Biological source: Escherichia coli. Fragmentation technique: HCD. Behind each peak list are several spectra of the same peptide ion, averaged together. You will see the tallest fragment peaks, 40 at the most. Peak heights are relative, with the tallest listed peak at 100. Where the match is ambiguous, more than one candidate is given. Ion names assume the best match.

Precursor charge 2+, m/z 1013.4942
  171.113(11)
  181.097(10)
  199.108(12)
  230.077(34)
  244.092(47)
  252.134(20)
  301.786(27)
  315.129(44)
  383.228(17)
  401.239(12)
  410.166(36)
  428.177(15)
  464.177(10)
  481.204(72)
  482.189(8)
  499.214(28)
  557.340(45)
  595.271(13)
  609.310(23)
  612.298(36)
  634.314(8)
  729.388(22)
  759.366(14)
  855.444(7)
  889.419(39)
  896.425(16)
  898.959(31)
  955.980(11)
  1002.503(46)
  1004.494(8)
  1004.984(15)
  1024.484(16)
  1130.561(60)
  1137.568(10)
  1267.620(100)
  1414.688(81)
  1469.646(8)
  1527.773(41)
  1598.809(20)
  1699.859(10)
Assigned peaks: y4 (401.24) | y5 +R (557.34) | y7 +GD (729.39) | y8 +C[Carbamidomethyl] (889.42) | y9 +L (1002.50) | y10 +Q (1130.56) | y11 +H (1267.62) | y11^2 (634.31) | y12 +F (1414.69) | y13 +L (1527.77) | y14 +A (1598.81) | y15 +T (1699.86) | y16^2 +P (898.96) | y17^2 +N (955.98) | b2 +DN (230.08) | b4 +PT (428.18) | b5 +A (499.21) | b6 +L (612.30) | b7 +F (759.37) | b8 +H (896.43) | b9 +Q (1024.48) | b10 +L (1137.57) | b13 +C[Carbamidomethyl]GD (1469.65) | y4-H2O (383.23) | b4-H2O (410.17) | b5-H2O (481.20) | b5-NH3 (482.19) | b6-NH3 (595.27) | p-H2O^2 (1004.49) | p-NH3^2 (1004.98) | internal PT-CO (171.11) | internal PT-H2O (181.10) | internal PT (199.11)
Suggested sequence: DNPTALFHQLC[Carbamidomethyl]GDRPATL, 99%
Elemental formula: C87H136N26O28S
Monoisotopic mass: 2024.9738 Da
Stretches of unproven order: G12-D13, P15-L18